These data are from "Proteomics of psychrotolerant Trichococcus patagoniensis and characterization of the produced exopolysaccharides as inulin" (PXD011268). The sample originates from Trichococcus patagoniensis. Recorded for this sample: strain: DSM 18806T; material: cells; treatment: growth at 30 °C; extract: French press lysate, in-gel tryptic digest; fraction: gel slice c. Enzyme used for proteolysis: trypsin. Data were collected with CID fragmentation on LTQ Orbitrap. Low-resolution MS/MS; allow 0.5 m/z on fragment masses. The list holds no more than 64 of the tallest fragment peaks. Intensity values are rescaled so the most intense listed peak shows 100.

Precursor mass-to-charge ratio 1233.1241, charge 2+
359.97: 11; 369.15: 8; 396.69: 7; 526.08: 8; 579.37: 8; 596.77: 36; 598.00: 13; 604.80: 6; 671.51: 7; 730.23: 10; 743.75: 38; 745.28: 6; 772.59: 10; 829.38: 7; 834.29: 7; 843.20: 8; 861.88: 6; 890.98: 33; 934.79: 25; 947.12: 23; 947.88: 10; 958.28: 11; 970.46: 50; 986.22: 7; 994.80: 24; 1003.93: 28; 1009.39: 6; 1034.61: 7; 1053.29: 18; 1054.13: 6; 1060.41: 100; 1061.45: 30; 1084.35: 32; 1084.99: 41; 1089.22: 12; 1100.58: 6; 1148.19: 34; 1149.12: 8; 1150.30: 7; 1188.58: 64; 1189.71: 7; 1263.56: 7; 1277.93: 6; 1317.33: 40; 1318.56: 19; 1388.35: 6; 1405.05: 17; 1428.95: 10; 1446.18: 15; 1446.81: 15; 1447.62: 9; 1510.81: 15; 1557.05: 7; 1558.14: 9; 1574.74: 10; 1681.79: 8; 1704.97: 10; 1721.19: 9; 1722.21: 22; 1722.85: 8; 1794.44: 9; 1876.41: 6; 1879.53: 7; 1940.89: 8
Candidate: [Gln->pyro-Glu]-QADVEAFFQEEKPEYVIVAAAK
Chance of being right: 99%
Modifications: cyclisation to pyroglutamate on the N-terminus
Molecular formula: C114H169N25O36
Monoisotopic mass: 2464.2162 Da
Precursor mass error: +7.1 ppm
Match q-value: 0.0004
Protein match: GDP-L-fucose synthase (fcl, A0A2T5IQ35)
Position in protein: 45-66
Organism: Trichococcus patagoniensis
Observed mass: 2464.234 Da
Order not shown by the fragments: Q1-D3, V4-E5, P13-E14, A19-K22
What each peak is: 359.97 (y4); 526.08 (b5); 596.77 (b6); 834.29 (y8); 890.98 (b8); 934.79 (y16^2); 947.12 (b16^2); 970.46 (y17^2); 1003.93 (b17^2); 1053.29 (b18^2); 1060.41 (y10); 1061.45 (y10 13C); 1084.99 (y19^2); 1148.19 (b10); 1149.12 (b10 13C); 1188.58 (y11); 1189.71 (y11 13C); 1317.33 (y12); 1388.35 (b12-NH3); 1446.81 (y13); 1447.62 (y13 13C); 1574.74 (y14); 1794.44 (b15); 1876.41 (b16-NH3)